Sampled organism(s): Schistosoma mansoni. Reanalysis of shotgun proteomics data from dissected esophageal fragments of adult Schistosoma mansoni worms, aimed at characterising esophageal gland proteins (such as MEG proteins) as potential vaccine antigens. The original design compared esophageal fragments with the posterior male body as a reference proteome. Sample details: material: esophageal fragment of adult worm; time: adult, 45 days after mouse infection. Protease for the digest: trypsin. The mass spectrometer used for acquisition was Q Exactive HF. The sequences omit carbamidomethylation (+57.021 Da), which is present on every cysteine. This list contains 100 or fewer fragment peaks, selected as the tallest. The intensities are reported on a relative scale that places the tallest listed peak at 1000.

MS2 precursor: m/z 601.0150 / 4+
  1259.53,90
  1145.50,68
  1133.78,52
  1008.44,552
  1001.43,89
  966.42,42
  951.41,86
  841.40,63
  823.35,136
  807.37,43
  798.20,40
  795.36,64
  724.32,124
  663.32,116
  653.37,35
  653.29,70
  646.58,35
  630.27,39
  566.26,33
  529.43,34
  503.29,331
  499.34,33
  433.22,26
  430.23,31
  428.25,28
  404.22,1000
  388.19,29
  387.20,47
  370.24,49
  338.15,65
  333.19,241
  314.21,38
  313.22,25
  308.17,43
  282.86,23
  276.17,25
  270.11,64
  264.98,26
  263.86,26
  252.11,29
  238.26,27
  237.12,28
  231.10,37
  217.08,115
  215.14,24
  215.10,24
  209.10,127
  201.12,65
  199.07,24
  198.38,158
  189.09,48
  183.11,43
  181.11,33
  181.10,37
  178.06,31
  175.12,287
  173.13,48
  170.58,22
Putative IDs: {"ASEVAHEATM[Oxidation]VNHGQCCVAGTR": 0.99}
PTMs: oxidation on M10 | Formula: C94H153N33O35S3 | Monoisotopic mass: 2400.0369 Da | Error: -2.5 ppm | Explained intensity: 73% | Bonds covered: 13 of 21 | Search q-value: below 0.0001 | From protein: Aldehyde dehydrogenase,putative (G4LWI3) | Residues whose order the peaks leave open: A1-E7, T9-V11
Fragment annotation: 175.12: y1+; 181.11: AH-CO internal; 189.09: SE-CO internal; 199.07: SE-H2O internal; 209.10: AH internal; 217.08: SE internal; 252.11: NH internal; 270.11: b3-H2O+; 276.17: y2+; 308.17: VAH internal; 333.19: y3+; 338.15: AHE internal; 387.20: y4-NH3+; 404.22: y4+; 503.29: y5+; 630.27: y11++; 663.32: y6+; 724.32: b7+; 795.36: b8+; 823.35: y7+; 951.41: y8+; 1008.44: y9+; 1145.50: y10+; 1259.53: y11+